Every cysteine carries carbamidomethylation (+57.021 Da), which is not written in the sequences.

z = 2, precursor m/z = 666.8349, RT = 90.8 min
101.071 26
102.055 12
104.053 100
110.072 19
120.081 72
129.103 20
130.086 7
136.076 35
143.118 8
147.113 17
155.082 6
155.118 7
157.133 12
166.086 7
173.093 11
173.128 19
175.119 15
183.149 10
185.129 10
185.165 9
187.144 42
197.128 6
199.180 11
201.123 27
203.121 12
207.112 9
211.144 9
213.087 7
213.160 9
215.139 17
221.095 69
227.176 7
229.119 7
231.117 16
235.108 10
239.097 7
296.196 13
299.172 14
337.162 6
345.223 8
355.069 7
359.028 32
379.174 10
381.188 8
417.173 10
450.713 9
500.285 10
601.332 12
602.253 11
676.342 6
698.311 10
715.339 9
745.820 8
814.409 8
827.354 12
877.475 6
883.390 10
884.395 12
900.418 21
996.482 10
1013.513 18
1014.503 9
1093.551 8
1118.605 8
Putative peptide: IGQPFGDNALVMA
Probability correct: 0.85
Other possibilities: n/a
Modified residues: none | Molecular formula: C59H93N15O18S | Theoretical neutral mass: 1331.6544 Da | Precursor error: +0.7 ppm | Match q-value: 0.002 | Species: Giardia intestinalis | Neutral mass: 1331.655 Da
Identified fragments:
- 104.053: immonium M
- 120.081: immonium F
- 221.095: y2
- 101.071: immonium Q
- 900.418: b9
- 1013.513: b10
- 299.172: b3
- 602.253: int. PFGDNA
- 417.173: int. PFGD
- 883.390: b9-NH3
- 698.311: b7-NH3
- 996.482: b10-NH3
- 715.339: b7
- 143.118: a2

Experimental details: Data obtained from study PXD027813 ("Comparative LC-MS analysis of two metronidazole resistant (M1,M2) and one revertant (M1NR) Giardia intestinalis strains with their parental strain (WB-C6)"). Sample origin: Giardia lamblia ATCC 50803. Sample conditions: material: trophozoite cells; medium: TYI-S-33; strain: WB-C6; genotype: parental, metronidazole sensitive. Protein digestion was performed with trypsin. Spectra were recorded on Q Exactive Plus using HCD fragmentation.